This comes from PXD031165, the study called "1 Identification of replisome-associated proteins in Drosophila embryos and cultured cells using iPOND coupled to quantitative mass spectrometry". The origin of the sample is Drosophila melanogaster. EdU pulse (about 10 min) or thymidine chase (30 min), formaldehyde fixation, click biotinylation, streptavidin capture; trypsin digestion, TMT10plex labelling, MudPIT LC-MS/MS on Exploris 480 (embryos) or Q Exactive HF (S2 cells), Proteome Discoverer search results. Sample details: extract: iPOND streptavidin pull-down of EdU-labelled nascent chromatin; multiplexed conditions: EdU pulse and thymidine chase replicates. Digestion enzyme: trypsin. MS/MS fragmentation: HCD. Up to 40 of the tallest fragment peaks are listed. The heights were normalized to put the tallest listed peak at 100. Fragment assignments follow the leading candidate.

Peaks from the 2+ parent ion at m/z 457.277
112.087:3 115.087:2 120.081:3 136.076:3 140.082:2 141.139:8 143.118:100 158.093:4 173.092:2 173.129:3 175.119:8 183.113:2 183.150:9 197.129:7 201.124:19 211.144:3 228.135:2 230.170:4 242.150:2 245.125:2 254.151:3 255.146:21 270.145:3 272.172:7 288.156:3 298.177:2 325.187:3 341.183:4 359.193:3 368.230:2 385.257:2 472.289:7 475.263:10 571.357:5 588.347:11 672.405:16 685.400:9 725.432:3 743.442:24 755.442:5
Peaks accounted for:
y1 +R: 175.12
y2 +P: 272.17
y4 +LS: 472.29
y6 +LS: 672.41
b2 +QL: 242.15
y1-NH3: 158.09
y2-NH3: 255.15
y4-NH3(2+): 228.14
SLS-H2O internal: 270.15
SLS internal: 288.16
LSP internal: 298.18
imm R-NH3: 112.09
Match: QLLSLSPR (good)
Mods: none; Elemental formula: C40H72N12O12; Monoisotopic mass: 912.5393 Da; Intensity explained: 23%; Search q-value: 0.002; Measured neutral mass: 912.539 Da